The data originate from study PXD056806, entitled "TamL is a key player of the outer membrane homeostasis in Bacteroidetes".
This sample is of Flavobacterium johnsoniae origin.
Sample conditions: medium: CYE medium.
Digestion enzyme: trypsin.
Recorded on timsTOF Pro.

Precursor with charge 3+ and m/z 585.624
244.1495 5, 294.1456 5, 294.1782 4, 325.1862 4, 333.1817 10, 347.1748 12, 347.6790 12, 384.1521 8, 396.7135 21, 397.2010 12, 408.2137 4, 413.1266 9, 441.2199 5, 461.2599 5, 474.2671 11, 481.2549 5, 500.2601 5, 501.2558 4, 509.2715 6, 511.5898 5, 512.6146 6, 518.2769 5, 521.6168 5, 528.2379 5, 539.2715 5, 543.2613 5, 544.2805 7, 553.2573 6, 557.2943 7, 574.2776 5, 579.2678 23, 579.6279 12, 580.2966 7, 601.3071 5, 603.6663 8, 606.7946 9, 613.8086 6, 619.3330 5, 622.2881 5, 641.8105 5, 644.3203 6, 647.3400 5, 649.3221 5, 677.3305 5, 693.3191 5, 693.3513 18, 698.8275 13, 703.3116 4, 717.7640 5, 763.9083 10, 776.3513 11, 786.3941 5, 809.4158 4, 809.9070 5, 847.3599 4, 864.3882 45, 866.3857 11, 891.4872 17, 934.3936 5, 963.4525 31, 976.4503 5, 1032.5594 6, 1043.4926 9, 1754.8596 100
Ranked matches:
* HTIFGHVVSGMDNVNK - 90%
Chemical formula: C76H119N23O23S | Calculated monoisotopic mass: 1753.8570 Da | Share of listed intensity explained: 31% | Residues the ladder does not order: T2-H6, S9-G10, M11-D12, N13-K16
Annotated peaks:
y8: 864.3882
y9: 963.4525
b7++: 396.7135
b6: 693.3513
b8: 891.4872
p-H2O+++: 579.6279
b6++: 347.1748
y4: 474.2671
b10-H2O++: 509.2715
b4-H2O: 481.2549
b10++: 518.2769
y6-NH3: 703.3116
y8-NH3: 847.3599
y15++: 809.4158